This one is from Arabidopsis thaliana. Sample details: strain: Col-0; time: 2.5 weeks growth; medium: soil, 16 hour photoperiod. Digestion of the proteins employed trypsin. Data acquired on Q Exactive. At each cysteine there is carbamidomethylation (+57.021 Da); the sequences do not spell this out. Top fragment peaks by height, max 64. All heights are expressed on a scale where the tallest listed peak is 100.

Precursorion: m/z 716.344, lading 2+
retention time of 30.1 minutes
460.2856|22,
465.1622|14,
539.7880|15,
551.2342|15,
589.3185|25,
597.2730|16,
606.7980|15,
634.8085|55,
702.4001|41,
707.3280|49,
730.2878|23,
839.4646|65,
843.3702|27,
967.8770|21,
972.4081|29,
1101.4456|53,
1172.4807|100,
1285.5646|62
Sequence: YGDEQHLEEALK
How sure: 0.99
Also possible: none in contention
Modifications: none; Matched intensity: 92%; Measured neutral mass: 1430.673 Da
Peak labels: 460.2856 [y4], 465.1622 [b4], 539.7880 [y9-18^2], 551.2342 [b9^2], 589.3185 [y5], 634.8085 [y11^2], 702.4001 [y6], 707.3280 [prec-18^2], 730.2878 [b6], 839.4646 [y7], 843.3702 [b7], 972.4081 [b8], 1101.4456 [b9], 1172.4807 [b10], 1285.5646 [b11]